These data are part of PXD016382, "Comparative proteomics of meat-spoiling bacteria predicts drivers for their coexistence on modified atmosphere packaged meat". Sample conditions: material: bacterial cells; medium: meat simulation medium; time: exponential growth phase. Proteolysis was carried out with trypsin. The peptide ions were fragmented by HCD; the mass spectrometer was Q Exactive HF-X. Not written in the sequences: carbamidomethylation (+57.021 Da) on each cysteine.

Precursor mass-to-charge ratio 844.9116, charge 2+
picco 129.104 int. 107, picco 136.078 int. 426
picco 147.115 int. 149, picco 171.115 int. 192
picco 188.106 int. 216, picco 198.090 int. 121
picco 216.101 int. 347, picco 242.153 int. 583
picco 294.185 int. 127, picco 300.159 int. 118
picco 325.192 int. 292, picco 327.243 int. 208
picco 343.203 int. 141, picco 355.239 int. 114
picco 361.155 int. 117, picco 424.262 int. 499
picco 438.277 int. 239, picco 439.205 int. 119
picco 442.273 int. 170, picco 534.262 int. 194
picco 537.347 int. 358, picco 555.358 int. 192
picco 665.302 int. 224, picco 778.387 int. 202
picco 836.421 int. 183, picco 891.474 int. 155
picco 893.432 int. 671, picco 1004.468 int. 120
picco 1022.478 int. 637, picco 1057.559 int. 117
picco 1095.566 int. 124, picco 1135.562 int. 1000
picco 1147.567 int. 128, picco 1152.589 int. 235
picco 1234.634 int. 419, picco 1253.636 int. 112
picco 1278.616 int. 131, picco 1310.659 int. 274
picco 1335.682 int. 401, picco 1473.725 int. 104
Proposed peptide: NTYGTGGFLLMNTGDK (high)
Calculated mass: 1687.7876 Da
Intensity explained: 47%
Bonds covered: 10 of 15
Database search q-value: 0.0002
Source protein: Glycerol kinase (glpK, A0A1D2L4W1)
Position in protein: 263-278
Measured neutral mass: 1687.809 Da
Ion assignments:
picco 129.104 int. 107 y1-H2O+, picco 136.078 int. 426 imm(Y)
picco 147.115 int. 149 y1+, picco 171.115 int. 192 unassigned
picco 188.106 int. 216 a2+, picco 198.090 int. 121 b2-H2O+
picco 216.101 int. 347 b2+, picco 242.153 int. 583 unassigned
picco 294.185 int. 127 unassigned, picco 300.159 int. 118 unassigned
picco 325.192 int. 292 unassigned, picco 327.243 int. 208 unassigned
picco 343.203 int. 141 unassigned, picco 355.239 int. 114 unassigned
picco 361.155 int. 117 b3-H2O+, picco 424.262 int. 499 unassigned
picco 438.277 int. 239 unassigned, picco 439.205 int. 119 unassigned
picco 442.273 int. 170 unassigned, picco 534.262 int. 194 y5+
picco 537.347 int. 358 unassigned, picco 555.358 int. 192 unassigned
picco 665.302 int. 224 y6+, picco 778.387 int. 202 y7+
picco 836.421 int. 183 unassigned, picco 891.474 int. 155 y8+
picco 893.432 int. 671 b9-H2O+, picco 1004.468 int. 120 unassigned
picco 1022.478 int. 637 unassigned, picco 1057.559 int. 117 unassigned
picco 1095.566 int. 124 y10+, picco 1135.562 int. 1000 y11-NH3+
picco 1147.567 int. 128 unassigned, picco 1152.589 int. 235 y11+
picco 1234.634 int. 419 unassigned, picco 1253.636 int. 112 y12+
picco 1278.616 int. 131 unassigned, picco 1310.659 int. 274 y13+
picco 1335.682 int. 401 unassigned, picco 1473.725 int. 104 y14+